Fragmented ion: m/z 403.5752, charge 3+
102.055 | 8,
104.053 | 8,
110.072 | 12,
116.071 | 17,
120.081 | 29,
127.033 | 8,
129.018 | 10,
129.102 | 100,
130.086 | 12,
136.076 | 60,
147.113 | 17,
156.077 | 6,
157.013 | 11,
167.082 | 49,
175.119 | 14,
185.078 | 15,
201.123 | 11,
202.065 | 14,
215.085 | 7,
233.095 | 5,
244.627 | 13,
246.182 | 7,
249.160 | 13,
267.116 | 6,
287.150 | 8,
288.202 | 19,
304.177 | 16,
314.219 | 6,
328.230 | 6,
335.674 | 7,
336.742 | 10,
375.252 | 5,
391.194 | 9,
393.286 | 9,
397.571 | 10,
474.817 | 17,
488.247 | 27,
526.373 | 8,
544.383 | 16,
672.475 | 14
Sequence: EMYLKGKLVK
ID confidence: high
Explained intensity: 48%; Bonds covered: 6 of 9; Measured neutral mass: 1207.704 Da
Explained peaks:
mz,ion
147.113,y1+
246.182,y2+
544.383,y5+
672.475,y6+
336.742,y6++
393.286,y7++
474.817,y8++
129.102,y1-H2O+
130.086,y1-NH3+
328.230,y6-NH3++
102.055,a1+
233.095,a2+
397.571,precursor-H2O+++
314.219,int(KGK)
104.053,immonium M
136.076,immonium Y

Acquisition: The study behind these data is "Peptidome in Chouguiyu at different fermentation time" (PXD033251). The analysed material came from Siniperca chuatsi. The sample: material: fermented fish (Chouguiyu); treatment: spontaneous fermentation; time: 8 days fermentation; extract: peptide extract (0.01 M HCl, ethanol deproteinised). There was no protease digestion in this experiment. Acquired on Q Exactive HF with HCD.